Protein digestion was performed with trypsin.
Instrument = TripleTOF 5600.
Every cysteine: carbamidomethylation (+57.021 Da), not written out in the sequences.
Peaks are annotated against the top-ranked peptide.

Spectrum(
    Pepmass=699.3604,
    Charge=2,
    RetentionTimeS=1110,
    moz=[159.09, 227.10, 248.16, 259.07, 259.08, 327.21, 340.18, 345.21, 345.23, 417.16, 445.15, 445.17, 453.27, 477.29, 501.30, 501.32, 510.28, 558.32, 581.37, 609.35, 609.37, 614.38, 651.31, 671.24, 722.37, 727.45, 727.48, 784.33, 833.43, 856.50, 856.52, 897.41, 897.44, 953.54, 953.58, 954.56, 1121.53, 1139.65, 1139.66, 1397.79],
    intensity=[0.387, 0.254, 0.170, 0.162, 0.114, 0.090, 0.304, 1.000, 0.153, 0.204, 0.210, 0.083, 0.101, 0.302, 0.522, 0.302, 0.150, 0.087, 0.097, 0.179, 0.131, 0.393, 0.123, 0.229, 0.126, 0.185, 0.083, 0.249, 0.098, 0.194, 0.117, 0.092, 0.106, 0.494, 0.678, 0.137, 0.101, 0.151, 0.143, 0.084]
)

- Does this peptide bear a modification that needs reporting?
  Yes, it bears cyclisation to pyroglutamate on the N-terminus and oxidation on M2.

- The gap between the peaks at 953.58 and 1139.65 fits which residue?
  Gap: 186.07 | Match: tryptophan (W) | Residue mass: 186.08

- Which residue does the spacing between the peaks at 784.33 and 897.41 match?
  Observed 113.08, residue mass 113.08, matched to leucine or isoleucine (L/I).

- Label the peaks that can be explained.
  248.16 y2 +TK | 345.21 y3 +P | 501.30 y5 +GV | 614.38 y6 +I | 727.48 y7 +L | 856.52 y8 +E | 953.58 y9 +P | 477.29 y9^2 | 1139.65 y10 +W | 259.07 b2 +[Gln->pyro-Glu]-QM[Oxidation] | 445.15 b3 +W | 671.24 b5 +PE | 784.33 b6 +L | 897.41 b7 +I | 327.21 y3-H2O | 417.16 a3 | 227.10 int PE | 340.18 int PEL | 453.27 int PELI | 159.09 imm. W

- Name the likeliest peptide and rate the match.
  [Gln->pyro-Glu]-QM[Oxidation]WPELIGVPTK
Certainty: 0.99
Competing matches: n/a